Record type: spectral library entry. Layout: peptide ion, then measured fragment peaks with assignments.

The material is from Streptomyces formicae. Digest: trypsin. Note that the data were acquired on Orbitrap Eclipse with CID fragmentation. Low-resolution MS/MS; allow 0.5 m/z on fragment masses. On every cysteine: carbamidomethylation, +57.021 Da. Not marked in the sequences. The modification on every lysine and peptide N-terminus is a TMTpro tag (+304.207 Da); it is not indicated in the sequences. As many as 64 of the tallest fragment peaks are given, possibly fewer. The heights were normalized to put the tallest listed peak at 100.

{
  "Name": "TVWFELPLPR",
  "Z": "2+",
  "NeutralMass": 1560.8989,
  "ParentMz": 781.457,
  "productMz": [255.2, 406.2, 451.3, 465.2, 482.3, 505.3, 552.3, 595.4, 596.4, 601.2, 601.9, 634.3, 646.5, 647.2, 648.5, 649.0, 660.3, 665.5, 691.4, 693.4, 698.3, 699.1, 707.0, 707.4, 708.0, 708.6, 720.9, 724.4, 731.4, 746.3, 746.7, 759.4, 760.5, 763.5, 764.8, 769.4, 769.7, 772.4, 838.5, 838.9, 839.5, 854.0, 871.4, 953.0, 967.5, 968.5, 1057.6, 1058.6, 1080.6, 1081.6, 1156.7, 1257.7, 1290.8, 1329.7, 1332.8, 1400.8, 1401.8, 1402.8, 1403.8, 1404.9, 1405.7, 1406.8, 1407.8, 1408.8],
  "int": [4, 10, 7, 3, 10, 7, 8, 51, 5, 3, 5, 4, 4, 14, 5, 5, 5, 4, 9, 7, 4, 4, 5, 16, 100, 8, 9, 6, 5, 5, 7, 6, 7, 20, 3, 3, 3, 13, 8, 8, 6, 5, 10, 9, 49, 5, 22, 4, 20, 3, 17, 7, 9, 4, 7, 7, 45, 21, 16, 25, 21, 21, 19, 4],
  "ann": ["y2-NH3", "b1", "", "y4-NH3", "y4", "b2", "", "y5", "y5 13C", "", "", "", "", "", "", "", "", "", "b3", "", "", "", "", "y6-NH3", "", "", "", "y6", "", "", "", "", "", "", "", "", "", "precursor-H2O(2+)", "b4", "", "", "", "y7", "", "b5", "b5 13C", "y8", "y8 13C", "b6", "b6 13C", "y9", "", "b8", "", "", "", "", "", "", "", "", "", "", ""]
}
Estimated confidence: 0.99

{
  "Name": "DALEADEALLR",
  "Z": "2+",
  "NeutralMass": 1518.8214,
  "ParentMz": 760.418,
  "productMz": [305.2, 376.2, 404.2, 420.2, 472.3, 491.3, 517.3, 524.7, 538.3, 539.3, 560.2, 600.3, 601.4, 602.4, 604.4, 611.8, 612.3, 613.0, 661.4, 662.0, 662.5, 663.3, 685.5, 687.3, 703.5, 716.4, 720.3, 732.5, 733.4, 734.2, 734.8, 735.5, 739.4, 742.4, 743.4, 748.4, 751.4, 787.4, 804.4, 810.3, 916.4, 919.5, 920.5, 923.8, 956.5, 957.4, 1029.5, 1048.5, 1057.6, 1100.6, 1101.6, 1119.5, 1215.7, 1232.6, 1290.6, 1345.7, 1358.6, 1359.7, 1360.7, 1361.7, 1362.7, 1363.8, 1364.7, 1365.7],
  "int": [9, 13, 44, 30, 23, 12, 31, 11, 5, 7, 6, 8, 97, 6, 34, 6, 15, 7, 24, 16, 10, 6, 20, 5, 31, 18, 10, 17, 32, 5, 6, 8, 9, 29, 8, 7, 20, 22, 11, 7, 11, 100, 9, 6, 9, 17, 11, 21, 5, 51, 9, 17, 8, 16, 9, 18, 39, 47, 22, 24, 26, 26, 59, 28],
  "ann": ["", "", "", "b1", "y4", "b2", "", "", "", "", "", "", "y5", "y5 13C", "b3", "", "", "", "", "", "", "", "", "", "", "y6", "", "", "b4", "b4 13C", "", "", "", "", "", "", "precursor-H2O(2+)", "y7", "b5", "", "y8", "b6", "b6 13C", "", "", "", "y9", "b7", "", "y10", "y10 13C", "b8", "", "b9", "", "b10", "", "", "", "", "", "", "", ""]
}
Estimated confidence: 0.99

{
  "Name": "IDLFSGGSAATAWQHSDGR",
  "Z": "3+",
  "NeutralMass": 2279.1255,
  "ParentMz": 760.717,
  "productMz": [232.1, 397.2, 418.3, 434.2, 440.8, 443.1, 460.2, 497.9, 529.2, 532.3, 533.3, 564.7, 567.8, 568.4, 571.3, 572.2, 600.2, 612.4, 644.9, 645.4, 646.4, 653.9, 654.4, 663.0, 682.3, 689.4, 699.3, 700.3, 708.3, 725.7, 734.5, 739.6, 744.4, 748.7, 749.1, 793.5, 874.4, 880.5, 885.4, 886.4, 915.5, 923.9, 924.5, 937.5, 956.4, 967.8, 994.6, 1015.9, 1016.4, 1025.0, 1025.5, 1057.5, 1058.5, 1063.0, 1063.5, 1081.6, 1128.5, 1129.5, 1152.6, 1199.6, 1223.7, 1324.6, 1360.6, 1395.8],
  "int": [17, 10, 8, 18, 11, 10, 19, 12, 14, 42, 19, 17, 33, 10, 57, 9, 9, 16, 15, 14, 45, 32, 9, 27, 9, 33, 30, 13, 26, 9, 18, 13, 11, 15, 21, 57, 12, 26, 66, 15, 11, 15, 11, 9, 41, 9, 13, 8, 15, 100, 42, 50, 19, 19, 16, 10, 25, 10, 10, 12, 17, 13, 9, 15],
  "ann": ["y2", "", "b1", "y4", "", "", "", "", "y9(2+)", "", "", "y10(2+)", "b9-H2O(2+)", "", "y5", "y5 13C", "y11(2+)", "b10(2+)", "", "", "b3", "b11-H2O(2+)", "", "b11(2+)", "", "b12-H2O(2+)", "y6", "y6 13C", "", "", "", "", "y15(2+)", "", "", "b4", "y17(2+)", "b5", "y7", "y7 13C", "", "b15(2+)", "", "b6", "y8", "b16(2+)", "b7", "", "", "b17(2+)", "", "y9", "y9 13C", "", "b8-H2O", "b8", "y10", "y10 13C", "b9", "y11", "b10", "b11", "", "b12"]
}
Estimated confidence: 0.99

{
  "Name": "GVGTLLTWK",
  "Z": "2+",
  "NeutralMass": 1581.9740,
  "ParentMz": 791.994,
  "productMz": [362.2, 451.2, 452.3, 461.3, 564.4, 619.4, 621.4, 637.5, 638.3, 671.4, 677.4, 709.5, 732.5, 738.4, 739.4, 742.8, 750.9, 752.0, 753.4, 753.9, 756.7, 757.1, 763.5, 763.9, 765.7, 769.9, 774.0, 774.5, 779.9, 783.0, 783.5, 824.1, 824.4, 824.9, 825.3, 845.6, 848.5, 851.6, 852.9, 853.4, 853.9, 889.4, 909.5, 910.0, 928.4, 946.6, 947.5, 964.7, 969.8, 1114.6, 1122.7, 1132.6, 1133.4, 1278.8, 1353.8, 1421.9, 1422.8, 1423.8, 1424.9, 1425.8, 1426.8, 1427.9, 1428.9, 1429.8],
  "int": [8, 44, 4, 13, 12, 8, 15, 24, 6, 6, 6, 11, 19, 27, 5, 7, 11, 5, 18, 18, 59, 100, 9, 5, 5, 6, 5, 5, 5, 23, 6, 4, 14, 12, 5, 19, 6, 16, 13, 7, 4, 6, 22, 23, 4, 19, 6, 10, 4, 9, 19, 7, 8, 4, 6, 7, 27, 14, 14, 27, 19, 28, 30, 5],
  "ann": ["b1", "y1", "y1 13C", "b2", "", "b4 or y2-H2O", "", "y2", "y2 13C", "", "", "", "b5", "y3", "y3 13C", "", "", "", "", "", "", "", "", "", "", "", "", "", "", "precursor-H2O(2+)", "", "", "", "", "", "b6", "", "y4", "", "", "", "", "", "", "", "b7", "", "y5", "", "b8-H2O", "y7", "b8", "", "", "", "", "", "", "", "", "", "", "", ""]
}
Estimated confidence: 0.99